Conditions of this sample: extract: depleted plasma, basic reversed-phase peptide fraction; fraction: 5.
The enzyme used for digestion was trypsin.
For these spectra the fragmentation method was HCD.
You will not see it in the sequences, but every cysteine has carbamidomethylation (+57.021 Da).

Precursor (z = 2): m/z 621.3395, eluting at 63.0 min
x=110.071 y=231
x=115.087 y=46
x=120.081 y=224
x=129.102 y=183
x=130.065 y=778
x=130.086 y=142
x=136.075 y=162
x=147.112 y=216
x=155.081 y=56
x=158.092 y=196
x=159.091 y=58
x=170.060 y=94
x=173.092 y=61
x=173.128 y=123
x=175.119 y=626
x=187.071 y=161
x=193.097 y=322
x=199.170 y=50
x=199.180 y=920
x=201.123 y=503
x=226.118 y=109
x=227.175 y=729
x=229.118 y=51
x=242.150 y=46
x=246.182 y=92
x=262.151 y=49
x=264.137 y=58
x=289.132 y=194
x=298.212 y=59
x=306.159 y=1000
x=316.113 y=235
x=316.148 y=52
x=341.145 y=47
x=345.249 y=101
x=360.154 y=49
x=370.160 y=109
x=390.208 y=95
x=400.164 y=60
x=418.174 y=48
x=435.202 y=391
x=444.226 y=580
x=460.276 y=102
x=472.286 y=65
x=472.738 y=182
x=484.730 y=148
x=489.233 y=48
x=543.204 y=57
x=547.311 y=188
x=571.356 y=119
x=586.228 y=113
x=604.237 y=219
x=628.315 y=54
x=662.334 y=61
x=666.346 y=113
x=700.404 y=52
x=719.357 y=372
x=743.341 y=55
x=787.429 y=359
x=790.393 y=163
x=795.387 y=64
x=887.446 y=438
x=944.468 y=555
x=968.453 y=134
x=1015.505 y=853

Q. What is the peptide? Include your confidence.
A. ILAGPAGDSN[Deamidated]VVK
Conf.: 0.99

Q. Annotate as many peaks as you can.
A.
  199.180 a2
  1015.505 y11
  227.175 b2
  444.226 y9²⁺
  944.468 y10
  887.446 y9
  719.357 y7
  147.112 y1
  547.311 y5
  129.102 y1-H2O
  472.738 y10²⁺
  790.393 y8
  130.086 y1-NH3
  226.118 internal AGP
  460.276 y4
  345.249 y3
  246.182 y2
  662.334 y6
  298.212 b3
  543.204 internal PAGDSN[Deamidated]
  155.081 internal GP
  341.145 internal PAGD
  242.150 internal LAG

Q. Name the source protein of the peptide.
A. von Willebrand factor (VWF, P04275), residues 1838 to 1850.

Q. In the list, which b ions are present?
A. b2 and b3.

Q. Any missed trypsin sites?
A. None.

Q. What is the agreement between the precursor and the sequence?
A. Theoretical m/z 621.3404; mass error -1.5 ppm.